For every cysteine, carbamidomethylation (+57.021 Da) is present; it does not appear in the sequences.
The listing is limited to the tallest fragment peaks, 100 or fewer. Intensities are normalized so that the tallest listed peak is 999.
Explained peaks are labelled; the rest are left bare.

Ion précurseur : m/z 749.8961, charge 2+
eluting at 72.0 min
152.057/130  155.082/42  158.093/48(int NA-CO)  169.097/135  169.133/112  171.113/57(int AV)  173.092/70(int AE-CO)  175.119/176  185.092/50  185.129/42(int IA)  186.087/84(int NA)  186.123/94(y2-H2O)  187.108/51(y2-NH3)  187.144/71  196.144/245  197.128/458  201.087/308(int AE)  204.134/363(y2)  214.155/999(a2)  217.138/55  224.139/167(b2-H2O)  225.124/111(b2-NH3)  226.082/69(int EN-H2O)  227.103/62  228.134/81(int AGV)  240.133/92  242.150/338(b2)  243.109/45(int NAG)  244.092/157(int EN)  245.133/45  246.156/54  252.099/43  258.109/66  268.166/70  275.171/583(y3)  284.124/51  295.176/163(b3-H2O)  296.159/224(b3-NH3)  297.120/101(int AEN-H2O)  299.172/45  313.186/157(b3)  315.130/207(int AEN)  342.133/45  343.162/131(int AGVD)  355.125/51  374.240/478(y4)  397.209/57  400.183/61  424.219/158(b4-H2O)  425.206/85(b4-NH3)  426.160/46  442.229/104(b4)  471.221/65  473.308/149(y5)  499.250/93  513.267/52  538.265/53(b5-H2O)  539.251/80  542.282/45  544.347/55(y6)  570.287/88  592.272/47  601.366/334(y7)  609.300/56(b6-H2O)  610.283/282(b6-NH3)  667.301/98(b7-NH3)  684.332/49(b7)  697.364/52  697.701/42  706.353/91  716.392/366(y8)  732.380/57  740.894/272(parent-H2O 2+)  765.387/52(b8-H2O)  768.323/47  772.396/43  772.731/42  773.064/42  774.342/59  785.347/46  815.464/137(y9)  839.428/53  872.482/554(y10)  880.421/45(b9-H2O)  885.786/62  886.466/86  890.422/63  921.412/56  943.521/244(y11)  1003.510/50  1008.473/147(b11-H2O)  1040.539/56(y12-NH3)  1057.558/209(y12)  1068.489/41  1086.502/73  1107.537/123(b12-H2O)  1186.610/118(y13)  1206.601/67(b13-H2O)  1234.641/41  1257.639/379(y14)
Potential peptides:
1. QIAENAGVDGAVVAGK	99%
Molecular formula: C63H107N19O23 | Matched intensity: 71% | Bond coverage: 13 of 15 | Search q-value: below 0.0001 | Protein match: Chaperonin GroEL (groEL, Q5LV15) | Organism: Ruegeria pomeroyi | Observed mass: 1497.778 Da

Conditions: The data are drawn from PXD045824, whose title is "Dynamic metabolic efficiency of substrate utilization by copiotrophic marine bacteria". The study's record names Alteromonas macleodii and Ruegeria pomeroyi DSS-3. Experimental condition: strain: DSS-3; material: cells; medium: glucose + acetate. The protease used was trypsin. The mass spectrometer was Orbitrap Fusion.